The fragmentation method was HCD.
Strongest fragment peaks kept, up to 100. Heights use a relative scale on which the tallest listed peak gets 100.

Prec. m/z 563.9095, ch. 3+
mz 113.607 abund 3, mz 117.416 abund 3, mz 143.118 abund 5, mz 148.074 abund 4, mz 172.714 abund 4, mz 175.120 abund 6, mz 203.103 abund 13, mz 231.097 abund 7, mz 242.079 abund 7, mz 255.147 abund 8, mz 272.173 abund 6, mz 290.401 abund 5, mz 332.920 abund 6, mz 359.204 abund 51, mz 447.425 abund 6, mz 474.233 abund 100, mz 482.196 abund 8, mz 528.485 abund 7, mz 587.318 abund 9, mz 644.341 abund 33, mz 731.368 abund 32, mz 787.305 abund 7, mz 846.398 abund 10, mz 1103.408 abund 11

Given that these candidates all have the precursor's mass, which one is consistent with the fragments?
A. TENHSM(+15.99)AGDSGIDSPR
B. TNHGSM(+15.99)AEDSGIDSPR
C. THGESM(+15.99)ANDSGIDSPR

A, TENHSM(+15.99)AGDSGIDSPR.

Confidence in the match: almost certain
Peak identities: {"175.120": "y1", "203.103": "a2", "231.097": "b2", "255.147": "y2-NH3", "272.173": "y2", "359.204": "y3", "474.233": "y4", "482.196": "b4", "587.318": "y5", "644.341": "y6", "731.368": "y7", "787.305": "b7", "846.398": "y8", "1103.408": "b11"}